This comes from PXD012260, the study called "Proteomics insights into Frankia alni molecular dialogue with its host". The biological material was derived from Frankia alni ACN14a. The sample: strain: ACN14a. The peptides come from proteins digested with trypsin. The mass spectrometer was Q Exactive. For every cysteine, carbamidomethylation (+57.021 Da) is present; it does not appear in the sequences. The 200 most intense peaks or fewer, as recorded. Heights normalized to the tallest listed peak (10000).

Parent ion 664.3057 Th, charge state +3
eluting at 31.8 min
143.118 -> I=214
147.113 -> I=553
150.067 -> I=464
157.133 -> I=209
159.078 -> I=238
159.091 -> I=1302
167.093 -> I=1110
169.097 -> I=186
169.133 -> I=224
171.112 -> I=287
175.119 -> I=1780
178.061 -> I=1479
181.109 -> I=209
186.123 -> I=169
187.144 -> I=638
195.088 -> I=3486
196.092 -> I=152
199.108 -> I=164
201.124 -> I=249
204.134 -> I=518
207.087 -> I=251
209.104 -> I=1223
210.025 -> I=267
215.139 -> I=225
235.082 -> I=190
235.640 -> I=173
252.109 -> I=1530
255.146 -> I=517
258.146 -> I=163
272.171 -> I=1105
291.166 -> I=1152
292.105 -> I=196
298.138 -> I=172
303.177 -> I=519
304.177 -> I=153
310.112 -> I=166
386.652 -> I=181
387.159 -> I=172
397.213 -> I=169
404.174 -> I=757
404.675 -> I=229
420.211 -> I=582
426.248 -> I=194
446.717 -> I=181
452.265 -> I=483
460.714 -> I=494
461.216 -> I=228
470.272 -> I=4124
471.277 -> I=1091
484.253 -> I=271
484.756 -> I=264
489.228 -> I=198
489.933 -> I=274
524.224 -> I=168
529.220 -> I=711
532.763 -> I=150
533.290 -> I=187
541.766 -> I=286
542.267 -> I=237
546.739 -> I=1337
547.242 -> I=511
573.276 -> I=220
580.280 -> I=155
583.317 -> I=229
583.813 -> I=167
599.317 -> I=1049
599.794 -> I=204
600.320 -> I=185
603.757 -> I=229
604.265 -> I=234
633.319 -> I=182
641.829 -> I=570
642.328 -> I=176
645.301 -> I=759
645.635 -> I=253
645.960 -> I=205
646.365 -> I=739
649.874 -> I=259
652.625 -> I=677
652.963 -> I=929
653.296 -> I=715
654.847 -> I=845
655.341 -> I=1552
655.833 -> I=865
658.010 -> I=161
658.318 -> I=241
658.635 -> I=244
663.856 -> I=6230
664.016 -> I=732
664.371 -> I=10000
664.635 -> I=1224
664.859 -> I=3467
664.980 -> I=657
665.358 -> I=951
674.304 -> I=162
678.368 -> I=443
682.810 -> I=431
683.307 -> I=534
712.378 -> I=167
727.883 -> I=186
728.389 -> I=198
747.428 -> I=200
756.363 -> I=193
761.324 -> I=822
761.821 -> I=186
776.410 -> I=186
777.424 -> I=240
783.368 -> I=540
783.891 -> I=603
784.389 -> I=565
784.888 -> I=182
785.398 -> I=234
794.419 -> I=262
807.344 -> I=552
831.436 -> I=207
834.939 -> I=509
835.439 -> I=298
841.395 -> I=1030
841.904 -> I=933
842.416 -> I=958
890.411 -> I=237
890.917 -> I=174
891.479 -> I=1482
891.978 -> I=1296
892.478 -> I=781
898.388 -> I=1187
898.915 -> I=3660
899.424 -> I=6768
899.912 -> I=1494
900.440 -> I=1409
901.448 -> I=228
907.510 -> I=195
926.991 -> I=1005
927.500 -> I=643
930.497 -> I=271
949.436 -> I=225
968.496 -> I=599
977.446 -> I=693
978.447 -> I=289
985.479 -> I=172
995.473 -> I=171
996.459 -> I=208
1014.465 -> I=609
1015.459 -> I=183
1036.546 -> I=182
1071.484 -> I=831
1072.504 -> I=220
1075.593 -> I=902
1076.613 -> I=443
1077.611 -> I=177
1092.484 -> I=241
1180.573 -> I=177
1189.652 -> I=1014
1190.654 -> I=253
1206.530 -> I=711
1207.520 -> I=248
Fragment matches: y1+ +R (175.119) | y2+ +P (272.171) | y4+ +PT (470.272) | y4++ (235.640) | y5+ +E (599.317) | y7+ +GW (842.416) | y8+ +G (899.424) | y9+ +N[Deamidated] (1014.465) | y10+ +G (1071.484) | y14++ (783.891) | y15++ +D (841.395) | y16++ +D (898.915) | y17+++ +H (645.301) | b2+ +GH (195.088) | b3+ +D (310.112) | b7+ (807.344) | b7++ (404.174) | b8++ +L (460.714) | b9+ +G (977.446) | b9++ (489.228) | b10+ +N[Deamidated] (1092.484) | b10++ (546.739) | b12+ +GG (1206.530) | b12++ (603.757) | b14++ +WE (761.324) | y2-NH3+ (255.146) | y4-H2O+ (452.265) | y9-H2O+ (996.459) | y16-NH3++ (890.411) | b3-H2O+ (292.105) | a2+ (167.093) | precursor-NH3+++ (658.635) | internal LG-CO (143.118) | internal LG (171.112) | internal PT (199.108) | internal HDDR (524.224) | imm W (159.091) | b2+ iso1 (196.092) | b7++ iso1 (404.675) | b8++ iso1 (461.216) | y4+ iso1 (471.277) | b10++ iso1 (547.242) | y5+ iso1 (600.320) | y17+++ iso1 (645.635) | b14++ iso1 (761.821) | y14++ iso1 (784.389) | y14++ iso2 (784.888) | y16-NH3++ iso1 (890.917) | b9+ iso1 (978.447) | y9+ iso1 (1015.459)
Putative peptide: GHDDRPELGN[Deamidated]GGWEPTPR
Chance of being right: 99%
Alternative assignments: none
Share of listed intensity explained: 38%
Bond coverage: 14 of 17
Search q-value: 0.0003
Source protein: Glycosyltransferase 2-like domain-containing protein (FRAAL6262, Q0RCE0)
Position in protein: 124-141